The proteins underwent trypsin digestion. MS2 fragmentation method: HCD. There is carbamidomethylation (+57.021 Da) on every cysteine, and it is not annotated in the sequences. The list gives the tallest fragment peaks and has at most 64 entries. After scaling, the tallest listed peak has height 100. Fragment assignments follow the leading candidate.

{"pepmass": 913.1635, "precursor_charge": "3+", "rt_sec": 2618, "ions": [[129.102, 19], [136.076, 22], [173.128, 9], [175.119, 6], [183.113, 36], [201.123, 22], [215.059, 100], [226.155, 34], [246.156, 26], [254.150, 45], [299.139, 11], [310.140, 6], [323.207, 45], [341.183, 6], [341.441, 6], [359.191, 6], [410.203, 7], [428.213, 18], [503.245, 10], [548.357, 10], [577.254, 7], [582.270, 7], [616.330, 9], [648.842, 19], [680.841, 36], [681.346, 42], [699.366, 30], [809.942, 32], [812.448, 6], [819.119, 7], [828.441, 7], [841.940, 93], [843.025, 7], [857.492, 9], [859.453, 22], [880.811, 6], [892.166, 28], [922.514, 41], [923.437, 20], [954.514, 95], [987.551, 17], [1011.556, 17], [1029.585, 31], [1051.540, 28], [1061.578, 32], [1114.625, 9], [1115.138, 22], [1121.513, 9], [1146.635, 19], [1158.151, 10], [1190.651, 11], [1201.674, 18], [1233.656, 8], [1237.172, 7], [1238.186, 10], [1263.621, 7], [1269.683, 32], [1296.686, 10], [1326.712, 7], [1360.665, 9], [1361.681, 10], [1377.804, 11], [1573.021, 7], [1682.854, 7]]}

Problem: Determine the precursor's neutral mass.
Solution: 2736.469 Da, where the mass equals 3 times (m/z − 1.00728).

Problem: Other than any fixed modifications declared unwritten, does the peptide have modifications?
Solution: Yes. Present: oxidation on M24.

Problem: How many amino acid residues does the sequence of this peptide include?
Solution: 25 amino acid residues.

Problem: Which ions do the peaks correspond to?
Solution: 175.119: y1 +R; 582.270: y4 +PYM[Oxidation]; 923.437: y7 +PLM; 1051.540: y8 +K; 1263.621: y10 +PD; 1360.665: y11 +P; 680.841: y11²⁺; 841.940: y14²⁺ +PPK; 954.514: y16²⁺ +PK; 1061.578: y18²⁺ +TI; 1146.635: y20²⁺ +GI; 1233.656: y22²⁺ +SS; 201.123: b2 +VT; 359.191: b4 +AS; 503.245: b6 +SG; 616.330: b7 +I; 1377.804: b14; 859.453: y7-CH4SO; 648.842: y11-CH4SO²⁺; 809.942: y14-CH4SO²⁺; 922.514: y16-CH4SO²⁺; 1029.585: y18-CH4SO²⁺; 183.113: b2-H2O; 254.150: b3-H2O; 341.183: b4-H2O; 428.213: b5-H2O; 699.366: b8-H2O; 812.448: b9-H2O; 173.128: a2; 226.155: int(PK); 310.140: int(PPD); 323.207: int(PKP); 548.357: int(PKPPK); 136.076: Imm-Y; 681.346: y11²⁺ iso1

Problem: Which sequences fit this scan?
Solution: VTASSGITIPKPPKPPDKPLMPYM[Oxidation]R
Conf.: 95%
Runners-up: VTASSGITIPKPPKPPDKPLM[Oxidation]PYMR (5%)